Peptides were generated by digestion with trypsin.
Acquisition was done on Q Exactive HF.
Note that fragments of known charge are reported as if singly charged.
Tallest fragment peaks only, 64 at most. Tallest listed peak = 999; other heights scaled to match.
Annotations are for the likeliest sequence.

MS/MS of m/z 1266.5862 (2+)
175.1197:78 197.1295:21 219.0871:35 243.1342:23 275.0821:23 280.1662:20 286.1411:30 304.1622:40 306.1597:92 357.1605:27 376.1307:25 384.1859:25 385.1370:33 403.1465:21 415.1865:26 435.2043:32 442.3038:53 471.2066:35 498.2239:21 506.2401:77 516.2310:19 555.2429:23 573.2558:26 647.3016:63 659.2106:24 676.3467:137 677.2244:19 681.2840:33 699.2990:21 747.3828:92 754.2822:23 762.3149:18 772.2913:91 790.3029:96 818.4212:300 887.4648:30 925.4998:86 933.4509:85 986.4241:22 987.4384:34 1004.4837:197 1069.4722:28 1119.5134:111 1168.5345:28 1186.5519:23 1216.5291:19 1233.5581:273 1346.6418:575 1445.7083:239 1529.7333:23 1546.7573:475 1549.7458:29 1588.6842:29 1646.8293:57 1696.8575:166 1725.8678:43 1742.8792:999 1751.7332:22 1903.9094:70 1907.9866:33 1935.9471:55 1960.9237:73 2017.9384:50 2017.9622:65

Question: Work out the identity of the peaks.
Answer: {"y(1) +R": 175.1197, "y(2) +M": 306.1597, "y(3) +E": 435.2043, "y(4) +A": 506.2401, "y(6) +GL": 676.3467, "y(7) +A": 747.3828, "y(8) +A": 818.4212, "y(9) +D": 933.4509, "y(10) +A": 1004.4837, "y(11) +D": 1119.5134, "y(12) +N": 1233.5581, "y(13) +L": 1346.6418, "y(14) +V": 1445.7083, "y(15) +T": 1546.7573, "y(17) +PV": 1742.8792, "b(3) +LGD": 286.1411, "b(4) +E": 415.1865, "b(5) +T": 516.2310, "b(6) +G": 573.2558, "b(8) +GC[Carbamidomethyl]": 790.3029, "b(10) +PV": 986.4241, "b(12) +TV": 1186.5519, "y(12)-NH3": 1216.5291, "y(15)-NH3": 1529.7333, "y(17)-NH3": 1725.8678, "b(5)-H2O": 498.2239, "b(6)-H2O": 555.2429, "b(8)-H2O": 772.2913, "b(11)-H2O": 1069.4722, "b(12)-H2O": 1168.5345, "a(8)": 762.3149, "internal-PV": 197.1295, "internal-GGC[Carbamidomethyl]": 275.0821, "internal-C[Carbamidomethyl]PV": 357.1605, "internal-TGGC[Carbamidomethyl]": 376.1307, "internal-GDET": 403.1465}

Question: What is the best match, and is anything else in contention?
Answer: LGDETGGC[Carbamidomethyl]PVTVLNDADAAGLAEMR (prob. 0.99)

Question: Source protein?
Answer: Polyphosphate glucokinase (ppgK, A0ABY3YZ11), residues 96 to 120.

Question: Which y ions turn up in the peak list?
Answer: y1, y2, y3, y4, y6, y7, y8, y9, y10, y11, y12, y13, y14, y15 and y17.